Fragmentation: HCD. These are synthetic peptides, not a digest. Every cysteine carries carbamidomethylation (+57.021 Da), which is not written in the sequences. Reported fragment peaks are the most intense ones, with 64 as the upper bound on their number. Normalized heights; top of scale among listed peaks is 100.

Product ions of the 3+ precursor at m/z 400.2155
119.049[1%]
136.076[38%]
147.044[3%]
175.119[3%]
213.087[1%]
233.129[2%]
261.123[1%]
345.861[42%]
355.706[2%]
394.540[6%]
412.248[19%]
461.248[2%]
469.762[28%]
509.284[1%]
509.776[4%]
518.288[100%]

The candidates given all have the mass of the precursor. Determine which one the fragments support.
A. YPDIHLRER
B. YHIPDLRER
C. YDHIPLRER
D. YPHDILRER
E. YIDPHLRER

YPDIHLRER, labeled A. b and y ions with a match: 6 for A, 2 for B, 2 for C, 4 for D and 3 for E.

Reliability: 99%
Peak assignments:
| m/z | ion |
|---|---|
| 175.119 | y1 |
| 355.706 | y5++ |
| 412.248 | y6++ |
| 469.762 | y7++ |
| 518.288 | y8++ |
| 345.861 | y8+++ |
| 261.123 | b2 |
| 461.248 | y7-NH3++ |
| 509.284 | y8-H2O++ |
| 509.776 | y8-NH3++ |
| 233.129 | a2 |
| 394.540 | p-NH3+++ |
| 213.087 | internal PD |
| 136.076 | imm. Y |